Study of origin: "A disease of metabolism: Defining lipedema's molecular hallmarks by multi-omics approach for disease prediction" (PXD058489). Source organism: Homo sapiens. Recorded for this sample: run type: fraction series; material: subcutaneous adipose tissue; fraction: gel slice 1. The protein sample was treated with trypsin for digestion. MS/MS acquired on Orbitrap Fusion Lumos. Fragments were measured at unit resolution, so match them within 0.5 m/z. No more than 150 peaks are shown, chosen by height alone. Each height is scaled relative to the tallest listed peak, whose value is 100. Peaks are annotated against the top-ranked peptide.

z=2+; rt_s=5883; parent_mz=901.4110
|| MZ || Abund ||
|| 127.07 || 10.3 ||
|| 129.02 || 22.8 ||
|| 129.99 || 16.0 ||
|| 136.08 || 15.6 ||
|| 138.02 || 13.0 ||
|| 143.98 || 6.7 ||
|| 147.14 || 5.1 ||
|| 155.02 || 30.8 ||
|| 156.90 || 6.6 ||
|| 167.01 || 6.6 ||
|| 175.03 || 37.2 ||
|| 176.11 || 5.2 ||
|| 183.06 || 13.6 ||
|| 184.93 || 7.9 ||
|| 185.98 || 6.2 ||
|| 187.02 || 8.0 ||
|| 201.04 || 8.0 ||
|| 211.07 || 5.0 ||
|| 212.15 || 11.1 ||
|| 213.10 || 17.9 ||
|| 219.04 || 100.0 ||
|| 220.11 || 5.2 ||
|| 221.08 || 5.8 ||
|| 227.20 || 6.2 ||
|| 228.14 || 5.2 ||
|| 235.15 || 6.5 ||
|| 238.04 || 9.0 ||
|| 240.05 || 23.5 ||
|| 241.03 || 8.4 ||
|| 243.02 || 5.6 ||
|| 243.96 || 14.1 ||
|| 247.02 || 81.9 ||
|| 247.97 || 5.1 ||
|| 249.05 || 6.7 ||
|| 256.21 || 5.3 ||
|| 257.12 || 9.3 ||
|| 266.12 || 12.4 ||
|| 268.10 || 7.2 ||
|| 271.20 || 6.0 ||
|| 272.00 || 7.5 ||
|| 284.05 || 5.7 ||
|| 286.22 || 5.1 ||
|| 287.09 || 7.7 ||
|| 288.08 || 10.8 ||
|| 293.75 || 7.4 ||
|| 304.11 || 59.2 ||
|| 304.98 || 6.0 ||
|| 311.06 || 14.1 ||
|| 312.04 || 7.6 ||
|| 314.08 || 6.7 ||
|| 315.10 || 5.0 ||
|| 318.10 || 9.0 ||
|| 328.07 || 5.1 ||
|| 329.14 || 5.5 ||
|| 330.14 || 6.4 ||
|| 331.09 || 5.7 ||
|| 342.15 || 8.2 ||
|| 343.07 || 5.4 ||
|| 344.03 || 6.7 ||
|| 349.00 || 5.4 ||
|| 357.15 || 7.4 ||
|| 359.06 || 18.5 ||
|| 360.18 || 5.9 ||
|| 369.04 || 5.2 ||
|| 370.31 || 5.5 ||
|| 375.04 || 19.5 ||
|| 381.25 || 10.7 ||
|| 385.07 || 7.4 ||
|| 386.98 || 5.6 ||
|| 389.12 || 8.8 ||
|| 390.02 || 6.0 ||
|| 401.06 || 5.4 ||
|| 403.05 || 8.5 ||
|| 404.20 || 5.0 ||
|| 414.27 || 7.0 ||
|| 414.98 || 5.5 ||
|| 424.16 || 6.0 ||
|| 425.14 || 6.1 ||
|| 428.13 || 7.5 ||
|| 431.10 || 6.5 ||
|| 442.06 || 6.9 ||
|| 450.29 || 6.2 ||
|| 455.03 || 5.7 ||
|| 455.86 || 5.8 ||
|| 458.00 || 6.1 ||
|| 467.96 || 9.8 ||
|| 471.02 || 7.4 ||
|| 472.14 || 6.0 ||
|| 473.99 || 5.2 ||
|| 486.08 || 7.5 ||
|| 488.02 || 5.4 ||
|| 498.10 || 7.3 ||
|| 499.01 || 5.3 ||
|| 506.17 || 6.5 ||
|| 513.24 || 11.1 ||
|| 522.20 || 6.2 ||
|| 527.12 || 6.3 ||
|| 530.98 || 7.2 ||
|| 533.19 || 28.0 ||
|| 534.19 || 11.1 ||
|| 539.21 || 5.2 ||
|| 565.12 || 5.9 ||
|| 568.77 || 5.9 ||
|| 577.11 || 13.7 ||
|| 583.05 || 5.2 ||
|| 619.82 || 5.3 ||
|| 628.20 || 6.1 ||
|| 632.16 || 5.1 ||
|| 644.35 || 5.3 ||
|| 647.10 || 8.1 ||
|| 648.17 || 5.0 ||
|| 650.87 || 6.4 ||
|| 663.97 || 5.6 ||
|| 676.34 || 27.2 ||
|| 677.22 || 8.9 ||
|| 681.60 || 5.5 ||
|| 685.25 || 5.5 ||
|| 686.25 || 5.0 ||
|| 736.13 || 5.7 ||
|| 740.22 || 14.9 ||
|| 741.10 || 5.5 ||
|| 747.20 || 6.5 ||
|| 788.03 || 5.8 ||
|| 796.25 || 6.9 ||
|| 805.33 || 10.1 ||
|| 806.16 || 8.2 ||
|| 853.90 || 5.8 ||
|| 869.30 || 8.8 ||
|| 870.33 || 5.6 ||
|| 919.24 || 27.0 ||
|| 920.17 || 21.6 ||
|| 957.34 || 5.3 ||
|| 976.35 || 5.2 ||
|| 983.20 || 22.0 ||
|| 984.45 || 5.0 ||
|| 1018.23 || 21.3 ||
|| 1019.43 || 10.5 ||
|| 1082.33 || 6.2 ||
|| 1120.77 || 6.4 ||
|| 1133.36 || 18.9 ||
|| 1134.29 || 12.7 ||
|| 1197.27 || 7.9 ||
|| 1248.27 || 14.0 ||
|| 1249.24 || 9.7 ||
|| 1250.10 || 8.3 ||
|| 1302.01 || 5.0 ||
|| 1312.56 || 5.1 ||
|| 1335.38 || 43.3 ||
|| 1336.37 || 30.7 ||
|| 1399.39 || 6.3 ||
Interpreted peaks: 219.04 (a2) | 247.02 (b2) | 304.11 (b3) | 175.03 (y1) | 983.20 (y8) | 375.04 (a4) | 359.06 (y3) | 136.08 (imm Y) | 740.22 (y6) | 577.11 (y5) | 288.08 (y2) | 869.30 (y7) | 403.05 (b4) | 342.15 (y3-NH3) | 385.07 (b4-H2O) | 506.17 (y4) | 1082.33 (y9) | 360.18 (y3 isotope) | 870.33 (y7 isotope) | 741.10 (y6 isotope) | 1312.56 (y11)
Best candidate: M[Oxidation]VGVSDDVNEYAM[Oxidation]ALR (0.99)
Calculated mass: 1800.8022 Da
Taxon: Homo sapiens
Observed mass: 1800.807 Da
Residues whose order the peaks leave open: M1-V2